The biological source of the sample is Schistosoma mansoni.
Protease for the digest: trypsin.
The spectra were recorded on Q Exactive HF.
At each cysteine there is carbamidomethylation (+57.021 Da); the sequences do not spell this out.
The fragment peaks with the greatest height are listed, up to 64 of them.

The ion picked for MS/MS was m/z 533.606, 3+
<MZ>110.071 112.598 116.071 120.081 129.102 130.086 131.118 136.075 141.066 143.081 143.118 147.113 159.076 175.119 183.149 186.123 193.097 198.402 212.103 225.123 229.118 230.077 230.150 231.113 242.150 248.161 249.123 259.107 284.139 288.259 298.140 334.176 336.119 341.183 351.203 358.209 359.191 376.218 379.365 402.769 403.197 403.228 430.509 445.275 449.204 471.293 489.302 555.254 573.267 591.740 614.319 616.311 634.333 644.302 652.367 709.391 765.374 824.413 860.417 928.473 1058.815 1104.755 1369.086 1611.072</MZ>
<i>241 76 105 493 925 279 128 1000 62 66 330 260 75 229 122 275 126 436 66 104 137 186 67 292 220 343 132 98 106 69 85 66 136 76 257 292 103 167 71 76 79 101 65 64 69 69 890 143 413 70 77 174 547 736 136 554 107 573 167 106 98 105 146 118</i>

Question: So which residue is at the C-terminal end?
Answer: It is lysine (K).

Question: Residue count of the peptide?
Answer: Residue count: 14.

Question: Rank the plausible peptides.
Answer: EFGKEALDGYLQTK (99%)

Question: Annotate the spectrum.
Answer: 116.071 = y2-17^2; 120.081 = Imm-F; 129.102 = y1-18; 130.086 = y1-17; 136.075 = Imm-Y; 147.113 = y1; 186.123 = internal GK; 229.118 = internal LD; 230.150 = y2-18; 242.150 = internal LQ; 248.161 = y2; 249.123 = a2; 259.107 = b2-18; 334.176 = internal GYL; 336.119 = internal DGY; 358.209 = y3-18; 359.191 = y3-17; 376.218 = y3; 449.204 = internal LDGY; 471.293 = y4-18; 489.302 = y4; 573.267 = b5-18; 644.302 = b6-18; 652.367 = y5; 709.391 = y6; 824.413 = y7

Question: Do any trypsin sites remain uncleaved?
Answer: The number of missed sites is 1: after K4.

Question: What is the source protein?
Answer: Aldehyde dehydrogenase,putative (G4LWI3), residues 467 to 480 (not unique: other genes encoding it, 1).

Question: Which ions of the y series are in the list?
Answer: y1, y2, y3, y4, y5, y6 and y7.

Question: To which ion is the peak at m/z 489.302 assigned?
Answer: Assignment for m/z 489.302: y4, i.e. the last 4 residues (LQTK), charge 1+.